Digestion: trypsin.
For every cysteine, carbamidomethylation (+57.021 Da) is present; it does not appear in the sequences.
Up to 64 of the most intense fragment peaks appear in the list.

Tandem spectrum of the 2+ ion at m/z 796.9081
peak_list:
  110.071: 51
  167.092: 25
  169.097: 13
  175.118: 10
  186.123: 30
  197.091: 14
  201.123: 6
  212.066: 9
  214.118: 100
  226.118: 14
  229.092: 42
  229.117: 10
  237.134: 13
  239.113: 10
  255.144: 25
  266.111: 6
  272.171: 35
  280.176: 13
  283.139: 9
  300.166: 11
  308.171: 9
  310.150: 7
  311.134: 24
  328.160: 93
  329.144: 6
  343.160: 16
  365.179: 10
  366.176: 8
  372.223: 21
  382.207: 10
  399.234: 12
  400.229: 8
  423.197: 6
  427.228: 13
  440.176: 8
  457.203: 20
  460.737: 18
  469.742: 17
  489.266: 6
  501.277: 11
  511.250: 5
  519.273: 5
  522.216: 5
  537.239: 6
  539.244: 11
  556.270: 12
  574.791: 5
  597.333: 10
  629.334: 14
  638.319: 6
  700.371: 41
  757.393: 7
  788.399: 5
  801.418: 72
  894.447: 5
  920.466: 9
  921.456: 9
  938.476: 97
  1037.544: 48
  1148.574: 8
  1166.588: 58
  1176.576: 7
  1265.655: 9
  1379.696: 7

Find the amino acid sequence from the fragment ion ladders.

In neutral form, the 2+ precursor at m/z 796.9081 has a mass of 1591.802 Da.

y series from the C-terminal end, starting value H2O + H+ (19.018):
y1 175.118: +156.100 = R
y2 272.171: +97.053 = P
y3 400.229: +128.058 = Q
y4 501.277: +101.048 = T
y5 629.334: +128.057 = Q
y6 700.371: +71.037 = A
y7 801.418: +101.047 = T
y8 938.476: +137.058 = H
y9 1037.544: +99.068 = V
y10 1166.588: +129.044 = E
y11 1265.655: +99.067 = V
y12 1379.696: +114.041 = N
From the final y ion to the whole peptide (MH+): 213.11 = a gap (could be G + R, or N + V, in either order)

b series, N-terminal end first, starting from the mass of a proton (1.007):
b2 214.118: +213.111 = a gap (could be G + R, or N + V, in either order)
b3 328.160: +114.042 = N
b4 427.228: +99.068 = V
b5 556.270: +129.042 = E

Together the steps give [213.111]NVEVHTAQTQPR, with each open stretch written as its mass.

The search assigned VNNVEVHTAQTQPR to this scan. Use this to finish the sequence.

213.111: VN, 213.111 by calculation
Peptide mass: 1591.807 Da (calculated).

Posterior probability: 99%
Peaks accounted for: y1 +R (175.118), y2 +P (272.171), y3 +Q (400.229), y4 +T (501.277), y5 +Q (629.334), y6 +A (700.371), y7 +T (801.418), y8 +H (938.476), y8++ (469.742), y9 +V (1037.544), y9++ (519.273), y10 +E (1166.588), y11 +V (1265.655), y12 +N (1379.696), b2 +VN (214.118), b3 +N (328.160), b4 +V (427.228), b5 +E (556.270), y2-NH3 (255.144), y8-H2O (920.466), y8-NH3 (921.456), y8-H2O++ (460.737), y10-H2O (1148.574), y10-H2O++ (574.791), b2-NH3 (197.091), b3-H2O (310.150), b3-NH3 (311.134), b5-NH3 (539.244), a2 (186.123), a3 (300.166), a4 (399.234), parent-NH3++ (788.399), int VE-CO (201.123), int QP (226.118), int NN (229.092), int VE (229.117), int VH (237.134), int HT (239.113), int NVE (343.160), int EVH (366.176), int NNVE (457.203), Imm-H (110.071)